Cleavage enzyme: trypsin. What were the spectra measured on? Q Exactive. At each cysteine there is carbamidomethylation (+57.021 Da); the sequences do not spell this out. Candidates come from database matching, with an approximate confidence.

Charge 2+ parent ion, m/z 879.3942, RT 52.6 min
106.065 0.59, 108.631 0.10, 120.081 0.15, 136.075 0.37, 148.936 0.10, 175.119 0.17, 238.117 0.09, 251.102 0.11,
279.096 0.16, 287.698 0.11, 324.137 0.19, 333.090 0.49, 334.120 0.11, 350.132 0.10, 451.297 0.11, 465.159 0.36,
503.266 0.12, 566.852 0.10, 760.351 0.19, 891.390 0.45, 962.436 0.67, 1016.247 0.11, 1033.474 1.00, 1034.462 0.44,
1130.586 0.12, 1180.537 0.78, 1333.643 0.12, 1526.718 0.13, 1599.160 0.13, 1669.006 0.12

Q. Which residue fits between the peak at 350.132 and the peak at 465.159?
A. The interval measures 115.027 and matches aspartate (D), residue mass 115.027.

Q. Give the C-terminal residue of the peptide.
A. R (arginine).

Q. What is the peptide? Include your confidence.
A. YDADLFAAMEQEAQR (0.99)

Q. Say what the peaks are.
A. {"120.081": "F immonium", "136.075": "Y immonium", "175.119": "y1", "251.102": "a2", "279.096": "b2", "350.132": "b3", "465.159": "b4", "503.266": "y4", "760.351": "y6", "891.390": "y7", "962.436": "y8", "1033.474": "y9", "1180.537": "y10"}

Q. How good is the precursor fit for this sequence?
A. Calculation gives m/z 879.3936, hence an error of +0.7 ppm.

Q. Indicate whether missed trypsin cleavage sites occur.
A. None present.

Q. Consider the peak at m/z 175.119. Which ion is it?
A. You are looking at y1 at m/z 175.119, which corresponds to the last residue (R), charge 1+.

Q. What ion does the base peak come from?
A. m/z 1033.474 is y9: the last 9 residues (AAMEQEAQR), charge 1+.